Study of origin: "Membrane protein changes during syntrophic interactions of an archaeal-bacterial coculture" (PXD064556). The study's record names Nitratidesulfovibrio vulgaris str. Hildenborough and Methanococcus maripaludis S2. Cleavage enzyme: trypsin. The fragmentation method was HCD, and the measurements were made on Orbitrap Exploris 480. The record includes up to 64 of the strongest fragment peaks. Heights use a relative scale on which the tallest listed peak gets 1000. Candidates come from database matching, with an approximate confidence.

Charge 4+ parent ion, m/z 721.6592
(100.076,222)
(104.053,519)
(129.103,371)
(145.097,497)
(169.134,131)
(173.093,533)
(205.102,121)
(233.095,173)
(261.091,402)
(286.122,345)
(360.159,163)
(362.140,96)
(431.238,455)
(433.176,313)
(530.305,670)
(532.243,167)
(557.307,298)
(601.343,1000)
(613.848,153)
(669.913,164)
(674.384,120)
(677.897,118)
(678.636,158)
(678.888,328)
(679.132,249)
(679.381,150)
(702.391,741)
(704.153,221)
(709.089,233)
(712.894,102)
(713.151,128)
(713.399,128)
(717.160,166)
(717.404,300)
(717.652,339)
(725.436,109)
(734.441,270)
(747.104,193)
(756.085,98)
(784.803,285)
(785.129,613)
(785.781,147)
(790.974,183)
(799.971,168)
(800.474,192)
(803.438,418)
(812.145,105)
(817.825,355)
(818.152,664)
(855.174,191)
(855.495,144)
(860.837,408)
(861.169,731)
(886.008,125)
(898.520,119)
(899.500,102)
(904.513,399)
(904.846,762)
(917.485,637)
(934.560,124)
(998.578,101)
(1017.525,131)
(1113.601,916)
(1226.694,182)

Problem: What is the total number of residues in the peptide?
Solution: 27 residues long.

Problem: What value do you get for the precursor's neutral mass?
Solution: Evaluating 4 × (m/z − 1.00728) gives 2882.608 Da.

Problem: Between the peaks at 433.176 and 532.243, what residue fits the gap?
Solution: It works out to 99.067, which fits valine (V) (residue mass 99.068).

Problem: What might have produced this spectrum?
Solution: ATMEVLDKETGKIIKLPVNTTAVNAAR (prob. 0.99)

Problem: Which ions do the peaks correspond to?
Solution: M immonium = 104.053; a2 = 145.097; b2 = 173.093; internal TM-CO = 205.102; internal TM = 233.095; internal ME = 261.091; b3-H2O = 286.122; internal MEV = 360.159; internal TME = 362.140; y4 = 431.238; b4 = 433.176; y5 = 530.305; b5 = 532.243; y11²⁺ = 557.307; y6 = 601.343; y12²⁺ = 613.848; y13²⁺ = 677.897; y25⁴⁺ = 678.636; y25⁴⁺ isotope = 678.888; y25⁴⁺ 2nd isotope = 679.132; y25⁴⁺ 3rd isotope = 679.381; y7 = 702.391; p-H2O⁴⁺ = 717.160; p-NH3⁴⁺ = 717.404; p-NH3⁴⁺ isotope = 717.652; y14-H2O²⁺ = 725.436; y14²⁺ = 734.441; y21³⁺ = 747.104; y22³⁺ = 784.803; y15²⁺ = 790.974; y8 = 803.438; y23³⁺ = 817.825; y24³⁺ = 860.837; y24³⁺ isotope = 861.169; b16²⁺ = 886.008; y25³⁺ = 904.513; y25³⁺ isotope = 904.846; y9 = 917.485; y19²⁺ = 998.578; y11 = 1113.601; y12 = 1226.694